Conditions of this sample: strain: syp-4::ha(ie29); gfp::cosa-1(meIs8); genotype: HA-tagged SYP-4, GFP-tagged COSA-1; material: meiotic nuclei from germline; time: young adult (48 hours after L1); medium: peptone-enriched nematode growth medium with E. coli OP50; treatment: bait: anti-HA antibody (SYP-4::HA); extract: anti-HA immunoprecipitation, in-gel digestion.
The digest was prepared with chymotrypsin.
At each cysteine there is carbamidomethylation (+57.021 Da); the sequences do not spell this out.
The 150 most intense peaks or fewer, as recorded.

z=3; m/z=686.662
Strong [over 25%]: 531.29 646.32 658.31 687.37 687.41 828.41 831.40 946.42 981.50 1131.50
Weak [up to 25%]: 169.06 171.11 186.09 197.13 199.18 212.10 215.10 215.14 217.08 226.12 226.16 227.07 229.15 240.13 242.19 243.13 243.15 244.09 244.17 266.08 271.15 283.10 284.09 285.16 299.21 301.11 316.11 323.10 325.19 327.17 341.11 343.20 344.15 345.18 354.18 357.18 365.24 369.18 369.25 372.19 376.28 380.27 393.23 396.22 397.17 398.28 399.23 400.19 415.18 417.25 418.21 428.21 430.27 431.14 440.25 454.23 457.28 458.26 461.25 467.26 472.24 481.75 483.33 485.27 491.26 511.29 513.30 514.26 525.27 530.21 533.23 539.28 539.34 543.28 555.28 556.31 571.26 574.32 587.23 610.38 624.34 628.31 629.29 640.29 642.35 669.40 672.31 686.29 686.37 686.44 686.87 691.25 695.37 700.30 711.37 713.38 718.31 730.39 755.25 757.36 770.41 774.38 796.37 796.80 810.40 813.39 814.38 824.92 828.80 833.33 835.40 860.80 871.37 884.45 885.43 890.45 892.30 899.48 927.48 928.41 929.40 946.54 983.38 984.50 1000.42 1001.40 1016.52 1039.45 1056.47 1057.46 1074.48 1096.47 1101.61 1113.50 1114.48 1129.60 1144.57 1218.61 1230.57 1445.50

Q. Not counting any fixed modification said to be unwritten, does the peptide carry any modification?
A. No, none to report.

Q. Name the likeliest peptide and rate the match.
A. GIKVDEADVGQDGQDNREL
Confidence: 0.99

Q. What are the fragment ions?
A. 171.11 = b2+, 186.09 = internal GQ, 215.10 = internal VD, 242.19 = internal IK, 243.13 = y2-H2O+, 244.09 = internal QD, 271.15 = internal NR, 285.16 = internal VGQ, 299.21 = b3+, 301.11 = internal GQD, 316.11 = internal DEA, 343.20 = internal KVD, 344.15 = internal VDE, 380.27 = b4-H2O+, 398.28 = b4+, 400.19 = internal DVGQ, 415.18 = internal VDEA, 417.25 = y3+, 431.14 = internal DEAD, 472.24 = internal KVDE, 513.30 = b5+, 514.26 = y4-NH3+, 531.29 = y4+, 624.34 = b6-H2O+, 628.31 = y5-H2O+, 629.29 = y5-NH3+, 642.35 = b6+, 646.32 = y5+, 695.37 = b7-H2O+, 700.30 = y13-NH3++, 713.38 = b7+, 774.38 = y6+, 810.40 = b8-H2O+, 813.39 = y7-H2O+, 814.38 = y7-NH3+, 828.41 = b8+, 831.40 = y7+, 899.48 = a9+, 927.48 = b9+, 928.41 = y8-H2O+, 929.40 = y8-NH3+, 946.42 = y8+, 984.50 = b10+, 1056.47 = y9-H2O+, 1057.46 = y9-NH3+, 1074.48 = y9+, 1113.50 = y10-H2O+, 1114.48 = y10-NH3+, 1131.50 = y10+, 1230.57 = y11+

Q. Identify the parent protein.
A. Regulator of chromosome condensation (ran-3, Q18211), residues 402 to 420.

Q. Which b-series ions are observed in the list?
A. b2, b3, b4, b5, b6, b7, b8, b9 and b10.